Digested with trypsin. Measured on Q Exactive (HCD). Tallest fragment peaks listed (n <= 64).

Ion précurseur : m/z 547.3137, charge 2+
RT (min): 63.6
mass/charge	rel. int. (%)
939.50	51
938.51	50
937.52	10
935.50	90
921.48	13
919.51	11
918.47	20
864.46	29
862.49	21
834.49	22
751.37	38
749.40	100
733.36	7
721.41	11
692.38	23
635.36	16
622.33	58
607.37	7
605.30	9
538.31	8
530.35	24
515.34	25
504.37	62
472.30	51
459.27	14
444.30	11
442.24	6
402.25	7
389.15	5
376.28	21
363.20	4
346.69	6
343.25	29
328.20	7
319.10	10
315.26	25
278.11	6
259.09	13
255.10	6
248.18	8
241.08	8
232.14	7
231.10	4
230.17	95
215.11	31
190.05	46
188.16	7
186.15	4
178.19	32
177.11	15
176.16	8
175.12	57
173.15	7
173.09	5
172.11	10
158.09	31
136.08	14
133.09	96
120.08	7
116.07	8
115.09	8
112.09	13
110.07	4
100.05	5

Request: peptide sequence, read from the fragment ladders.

The precursor ion (m/z 547.3137, charge 2+) has a neutral mass of 1092.613 Da.

Here is the y series, read from the C-terminus and starting from water plus a proton (19.018):
y1 175.12: +156.10 = R
y2 232.14: +57.02 = G
y4 402.25: +170.11 = perhaps A + V, or G + L/I (order unknown)
y5 459.27: +57.02 = G
y6 622.33: +163.06 = Y
y7 751.37: +129.04 = E
Step from the last y ion to MH+: 342.25 = L/I with the terminal +229.16

The b series goes from the N-terminus, and its starting value is a proton (1.007):
b1 343.25: +342.24 = L/I with the terminal +229.16
b2 472.30: +129.05 = E
b3 635.36: +163.06 = Y
b4 692.38: +57.02 = G
b5 749.40: +57.02 = G
b6 862.49: +113.09 = L/I
b7 919.51: +57.02 = G
What is left from the last b ion to MH+ less water: 156.10 = R

(+229.16)-LEYGGLGR matches; calculated mass 1092.613 Da. Note that the steps do not separate L from I.

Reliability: very strong, 99%
Assignments:
  112.09 R-17 immonium
  136.08 Y immonium
  158.09 y1-17
  175.12 y1
  215.11 y2-17
  230.17 intact tag
  232.14 y2
  278.11 internal YGG
  315.26 a1
  328.20 y3-17
  343.25 b1
  402.25 y4
  442.24 y5-17
  444.30 a2
  459.27 y5
  472.30 b2
  538.31 precursor-18^2
  605.30 y6-17
  607.37 a3
  622.33 y6
  635.36 b3
  692.38 b4
  721.41 a5
  733.36 y7-18
  749.40 b5
  751.37 y7
  834.49 a6
  862.49 b6
  919.51 b7